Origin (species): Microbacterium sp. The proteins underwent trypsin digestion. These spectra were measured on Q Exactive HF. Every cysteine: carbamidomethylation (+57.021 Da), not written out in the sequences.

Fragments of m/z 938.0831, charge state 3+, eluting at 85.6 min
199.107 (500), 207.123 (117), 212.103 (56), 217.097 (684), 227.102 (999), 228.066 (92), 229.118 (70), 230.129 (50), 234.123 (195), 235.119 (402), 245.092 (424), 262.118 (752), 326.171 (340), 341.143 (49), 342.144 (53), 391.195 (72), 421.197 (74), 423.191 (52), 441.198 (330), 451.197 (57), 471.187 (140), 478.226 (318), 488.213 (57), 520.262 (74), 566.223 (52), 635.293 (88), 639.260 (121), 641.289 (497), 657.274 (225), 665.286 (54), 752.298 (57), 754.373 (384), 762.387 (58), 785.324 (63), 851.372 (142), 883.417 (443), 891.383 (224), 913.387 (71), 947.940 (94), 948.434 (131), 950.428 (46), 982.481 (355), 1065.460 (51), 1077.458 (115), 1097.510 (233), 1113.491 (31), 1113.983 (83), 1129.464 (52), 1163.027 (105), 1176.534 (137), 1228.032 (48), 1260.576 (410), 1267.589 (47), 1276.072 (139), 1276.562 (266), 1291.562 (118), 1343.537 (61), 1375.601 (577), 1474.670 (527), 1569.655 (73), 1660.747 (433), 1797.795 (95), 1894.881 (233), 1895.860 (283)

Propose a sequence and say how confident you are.
FNPEVDSEPHWVDYDVELYSTDR
Reliability: very high

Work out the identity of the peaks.
y3 +TDR 391.195, y4 +S 478.226, y5 +Y 641.289, y6 +L 754.373, y7 +E 883.417, y8 +V 982.481, y9 +D 1097.510, y10 +Y 1260.576, y11 +D 1375.601, y12 +V 1474.670, y13 +W 1660.747, y14 +H 1797.795, y15 +P 1894.881, y15^2+ 947.940, y18^2+ +DSE 1113.491, y19^2+ +V 1163.027, y21^2+ +PE 1276.072, b2 +FN 262.118, b4 +PE 488.213, b2-NH3 245.092, b3-NH3 342.144, b4-NH3 471.187, a2 234.123, internal PE-CO 199.107, internal PH-CO 207.123, internal NP 212.103, internal PE 227.102, internal EV 229.118, internal PH 235.119, internal PEV 326.171, internal NPE 341.143, internal PHW 421.197, internal PEVD 441.198, internal SEPH 451.197, internal PHWVD 635.293, internal PEVDSE 657.274, y15^2+ M+1 948.434

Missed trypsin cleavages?
Zero missed sites.

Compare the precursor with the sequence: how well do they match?
Theoretical m/z 938.0839; mass error -0.9 ppm.

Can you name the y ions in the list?
y3, y4, y5, y6, y7, y8, y9, y10, y11, y12, y13, y14, y15, y18, y19 and y21.

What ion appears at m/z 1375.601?
The signal at m/z 1375.601 corresponds to y11, namely the last 11 residues (DYDVELYSTDR), charge 1+.